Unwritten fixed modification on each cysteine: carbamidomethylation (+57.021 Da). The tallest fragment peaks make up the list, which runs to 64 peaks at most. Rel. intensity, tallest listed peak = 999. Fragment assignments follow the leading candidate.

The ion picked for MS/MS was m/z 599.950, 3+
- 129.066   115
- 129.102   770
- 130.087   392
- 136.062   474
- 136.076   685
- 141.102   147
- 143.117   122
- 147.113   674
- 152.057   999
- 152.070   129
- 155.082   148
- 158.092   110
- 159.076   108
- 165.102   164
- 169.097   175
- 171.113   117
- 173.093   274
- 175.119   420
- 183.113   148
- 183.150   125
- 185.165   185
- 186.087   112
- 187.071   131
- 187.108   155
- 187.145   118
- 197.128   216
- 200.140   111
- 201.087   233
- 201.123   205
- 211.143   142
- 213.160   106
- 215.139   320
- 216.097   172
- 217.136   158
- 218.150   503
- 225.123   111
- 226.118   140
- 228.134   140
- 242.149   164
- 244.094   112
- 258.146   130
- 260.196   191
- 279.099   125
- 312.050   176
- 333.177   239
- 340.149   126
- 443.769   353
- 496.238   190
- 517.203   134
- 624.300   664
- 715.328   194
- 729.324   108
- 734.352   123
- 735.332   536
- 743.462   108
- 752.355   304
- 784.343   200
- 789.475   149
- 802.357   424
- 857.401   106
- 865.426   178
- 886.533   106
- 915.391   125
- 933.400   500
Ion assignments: 147.113 [y1 +K] | 218.150 [y2 +A] | 333.177 [y3 +D] | 496.238 [y4 +Y] | 624.300 [y6 +GA] | 752.355 [y7 +Q] | 715.328 [b7] | 802.357 [b8 +S] | 933.400 [b9 +M] | 129.102 [y1-H2O] | 130.087 [y1-NH3] | 200.140 [y2-H2O] | 201.123 [y2-NH3] | 734.352 [y7-H2O] | 735.332 [y7-NH3] | 211.143 [b2-NH3] | 784.343 [b8-H2O] | 915.391 [b9-H2O] | 129.066 [internal-GA] | 158.092 [internal-QG-CO] | 159.076 [internal-DA-CO] | 173.093 [internal-AE-CO] | 186.087 [internal-QG] | 187.071 [internal-DA] | 201.087 [internal-AE] | 242.149 [internal-IQ] | 244.094 [internal-GDA] | 279.099 [internal-YD] | 136.076 [Y immonium]
Sequences that fit:
- KVGDAEDSMIQGAYDAK, probability 0.99
Modifications: none
Chemical formula: C75H120N20O29S
Monoisotopic mass: 1796.8251 Da
Intensity explained: 55%
Backbone bonds with an ion: 9 of 16
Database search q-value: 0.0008
From protein: Plant Late Embryo Abundant (LEA) related (lea-1, H2FLL1)
Position in protein: 156-172
Taxon: Caenorhabditis elegans
Residues the ladder does not order: K1-D7, G12-A13

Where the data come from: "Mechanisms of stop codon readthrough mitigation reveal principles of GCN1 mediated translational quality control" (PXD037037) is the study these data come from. Species in the dataset: Caenorhabditis elegans and Homo sapiens. Protein cleavage by trypsin. Instrument used: Q Exactive HF. Fragmentation used: HCD.